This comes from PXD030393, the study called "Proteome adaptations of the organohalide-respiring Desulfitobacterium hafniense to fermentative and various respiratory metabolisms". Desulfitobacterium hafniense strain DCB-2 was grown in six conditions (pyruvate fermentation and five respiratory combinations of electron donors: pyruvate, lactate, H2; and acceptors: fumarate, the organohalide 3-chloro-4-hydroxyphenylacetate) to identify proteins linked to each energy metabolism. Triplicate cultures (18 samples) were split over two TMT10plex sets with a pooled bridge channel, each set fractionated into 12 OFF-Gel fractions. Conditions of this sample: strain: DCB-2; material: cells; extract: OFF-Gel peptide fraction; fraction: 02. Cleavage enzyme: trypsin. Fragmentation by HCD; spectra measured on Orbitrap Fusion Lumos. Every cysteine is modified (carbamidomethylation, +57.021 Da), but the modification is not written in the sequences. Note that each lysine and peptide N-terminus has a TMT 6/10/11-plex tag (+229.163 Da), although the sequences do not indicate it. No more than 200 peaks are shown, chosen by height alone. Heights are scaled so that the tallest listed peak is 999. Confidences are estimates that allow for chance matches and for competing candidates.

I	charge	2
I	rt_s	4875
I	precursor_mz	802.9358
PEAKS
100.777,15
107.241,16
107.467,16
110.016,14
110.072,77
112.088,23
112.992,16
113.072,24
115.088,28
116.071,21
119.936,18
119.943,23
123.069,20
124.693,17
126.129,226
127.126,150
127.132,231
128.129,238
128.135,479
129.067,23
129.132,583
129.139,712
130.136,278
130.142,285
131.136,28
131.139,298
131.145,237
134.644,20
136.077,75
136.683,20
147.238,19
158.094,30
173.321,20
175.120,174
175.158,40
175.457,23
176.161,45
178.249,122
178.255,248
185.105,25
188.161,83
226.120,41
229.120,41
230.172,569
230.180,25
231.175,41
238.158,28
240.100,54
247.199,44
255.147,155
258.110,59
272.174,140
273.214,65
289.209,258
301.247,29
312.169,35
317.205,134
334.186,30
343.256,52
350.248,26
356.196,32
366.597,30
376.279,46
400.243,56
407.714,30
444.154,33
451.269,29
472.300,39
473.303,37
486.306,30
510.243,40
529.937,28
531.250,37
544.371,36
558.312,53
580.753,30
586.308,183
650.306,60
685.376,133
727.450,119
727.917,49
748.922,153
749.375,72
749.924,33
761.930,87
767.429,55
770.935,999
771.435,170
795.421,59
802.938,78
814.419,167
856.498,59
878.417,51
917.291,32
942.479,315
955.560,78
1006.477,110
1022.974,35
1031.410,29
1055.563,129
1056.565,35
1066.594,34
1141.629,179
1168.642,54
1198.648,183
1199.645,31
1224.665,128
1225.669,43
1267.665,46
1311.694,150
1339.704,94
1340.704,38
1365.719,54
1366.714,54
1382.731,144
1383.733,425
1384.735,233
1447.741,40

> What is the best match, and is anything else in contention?
SM(+15.99)GEVEQILTPR 0.99

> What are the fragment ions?
175.120 y1, 272.174 y2, 486.306 y4, 727.450 y6, 856.498 y7, 955.560 y8, 1141.629 y10, 317.205 b1, 650.306 b4, 749.375 b5, 878.417 b6, 1006.477 b7, 158.094 y1-NH3, 255.147 y2-NH3, 356.196 y3-NH3, 1066.594 y9-H2O, 1224.665 y11-CH4SO, 400.243 b2-CH4SO, 586.308 b4-CH4SO, 685.376 b5-CH4SO, 814.419 b6-CH4SO, 942.479 b7-CH4SO, 1055.563 b8-CH4SO, 1168.642 b9-CH4SO, 289.209 a1, 770.935 prec-CH4SO^2+, 802.938 prec^2+, 112.088 immonium R-NH3, 230.172 intact tag, 126.129 tag reporter, 127.126 tag reporter, 127.132 tag reporter, 128.129 tag reporter, 128.135 tag reporter, 129.132 tag reporter, 129.139 tag reporter, 130.136 tag reporter, 130.142 tag reporter, 131.136 tag reporter, 131.139 tag reporter, 131.145 tag reporter, 231.175 intact tag M+1, 771.435 prec-CH4SO^2+ M+1, 1056.565 b8-CH4SO M+1, 1225.669 y11-CH4SO M+1

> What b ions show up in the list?
b1, b4, b5, b6 and b7.

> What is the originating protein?
FAD linked oxidase domain protein (Dhaf_0708, B8FVY6), residues 312 to 323.